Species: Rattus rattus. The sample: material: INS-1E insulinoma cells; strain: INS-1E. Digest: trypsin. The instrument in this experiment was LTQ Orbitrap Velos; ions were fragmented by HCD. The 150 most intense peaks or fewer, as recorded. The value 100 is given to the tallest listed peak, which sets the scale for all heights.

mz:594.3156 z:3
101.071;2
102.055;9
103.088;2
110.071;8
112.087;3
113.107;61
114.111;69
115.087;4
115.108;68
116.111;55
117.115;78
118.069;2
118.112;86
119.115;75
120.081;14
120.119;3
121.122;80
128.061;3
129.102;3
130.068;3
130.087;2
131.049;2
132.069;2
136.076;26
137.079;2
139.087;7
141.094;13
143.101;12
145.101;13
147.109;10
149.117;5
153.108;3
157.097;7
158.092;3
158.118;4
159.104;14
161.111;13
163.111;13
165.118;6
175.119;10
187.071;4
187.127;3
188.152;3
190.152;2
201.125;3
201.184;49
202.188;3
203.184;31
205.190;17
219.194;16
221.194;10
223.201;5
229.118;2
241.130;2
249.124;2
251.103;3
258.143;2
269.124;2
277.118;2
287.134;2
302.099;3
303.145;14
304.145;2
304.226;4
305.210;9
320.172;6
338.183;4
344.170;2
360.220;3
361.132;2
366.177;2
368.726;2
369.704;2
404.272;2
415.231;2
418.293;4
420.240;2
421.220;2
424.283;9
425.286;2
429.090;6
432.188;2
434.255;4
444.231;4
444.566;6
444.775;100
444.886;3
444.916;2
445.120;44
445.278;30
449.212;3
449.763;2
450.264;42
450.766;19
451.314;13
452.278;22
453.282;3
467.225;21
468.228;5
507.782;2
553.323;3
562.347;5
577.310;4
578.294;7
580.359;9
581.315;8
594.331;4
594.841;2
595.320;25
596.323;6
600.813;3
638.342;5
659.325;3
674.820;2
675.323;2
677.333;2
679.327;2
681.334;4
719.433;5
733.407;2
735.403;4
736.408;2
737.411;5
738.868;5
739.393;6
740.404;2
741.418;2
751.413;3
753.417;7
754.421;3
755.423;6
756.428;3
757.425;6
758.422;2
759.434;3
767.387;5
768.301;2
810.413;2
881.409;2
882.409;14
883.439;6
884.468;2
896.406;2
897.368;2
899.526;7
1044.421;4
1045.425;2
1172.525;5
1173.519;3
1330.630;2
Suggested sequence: (itraq8)-FEGEDYREK(itraq8)
P(correct): 99%
PTMs: an iTRAQ 8-plex tag on the N-terminus and an iTRAQ 8-plex tag on K9
Formula: C65[13C]14H121N19[15N]2O25
Precursor mass error: -0.2 ppm
Bonds covered: 8 of 8
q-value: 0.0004
Observed mass: 1779.925 Da
Assignments:
102.055	E immonium
112.087	R-NH3 immonium
113.107	tag reporter
114.111	tag reporter
115.108	tag reporter
116.111	tag reporter
117.115	tag reporter
118.112	tag reporter
119.115	tag reporter
120.119	tag reporter
121.122	tag reporter
136.076	Y immonium
137.079	Y immonium iso1
302.099	int. GED
305.210	cleaved tag
360.220	y3-NH3++
368.726	y3++
424.283	a1
425.286	a1 iso1
449.212	int. YRE
450.264	y4++
450.766	y4++ iso1
451.314	y1
452.278	b1
453.282	b1 iso1
507.782	y5++
553.323	a2
562.347	y2-H2O
580.359	y2
581.315	b2
600.813	y7++
638.342	b3
719.433	y3-NH3
739.393	a4
740.404	a4 iso1
741.418	a4 iso2
767.387	b4
882.409	b5
899.526	y4
1330.630	b8